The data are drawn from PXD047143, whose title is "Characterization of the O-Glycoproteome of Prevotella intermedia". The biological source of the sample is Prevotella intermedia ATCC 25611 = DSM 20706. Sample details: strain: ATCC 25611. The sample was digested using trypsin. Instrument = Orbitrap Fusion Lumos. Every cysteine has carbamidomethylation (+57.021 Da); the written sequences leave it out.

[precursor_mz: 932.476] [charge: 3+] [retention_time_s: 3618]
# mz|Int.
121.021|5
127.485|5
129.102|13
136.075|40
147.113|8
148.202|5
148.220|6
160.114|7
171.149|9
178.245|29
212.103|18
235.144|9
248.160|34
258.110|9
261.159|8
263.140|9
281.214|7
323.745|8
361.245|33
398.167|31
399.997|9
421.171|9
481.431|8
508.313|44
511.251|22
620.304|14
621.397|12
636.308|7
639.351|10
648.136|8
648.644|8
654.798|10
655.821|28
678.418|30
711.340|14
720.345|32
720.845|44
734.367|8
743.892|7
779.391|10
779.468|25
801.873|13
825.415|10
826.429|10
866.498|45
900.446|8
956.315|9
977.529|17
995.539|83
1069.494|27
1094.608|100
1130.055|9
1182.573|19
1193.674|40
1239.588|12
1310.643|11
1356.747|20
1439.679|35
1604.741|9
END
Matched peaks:
129.10	y1-H2O
136.08	immonium Y
147.11	y1
212.10	b2
235.14	internal YV-CO
248.16	y2
258.11	internal GAE
261.16	internal LF
263.14	internal YV
361.25	y3
398.17	b4
421.17	internal GAEY
508.31	y4
511.25	b5
620.30	b11^2
621.40	y5
639.35	b6
655.82	b12^2
678.42	y6
711.34	b13-H2O^2
720.35	b13^2
720.85	b13^2 isotope
779.47	y7
801.87	b14^2
866.50	y8
977.53	y9-H2O
995.54	y9
1069.49	b9
1094.61	y10
1182.57	b10
1193.67	y11
1310.64	b12
1356.75	y12
1439.68	b13
Best hit: NPADLKWDEIGAEYVVESTGLFLTK
Confidence: 99%
Mods: none; Chemical formula: C128H195N29O41; Theoretical neutral mass: 2794.4065 Da; Cleavages seen: 20 of 24; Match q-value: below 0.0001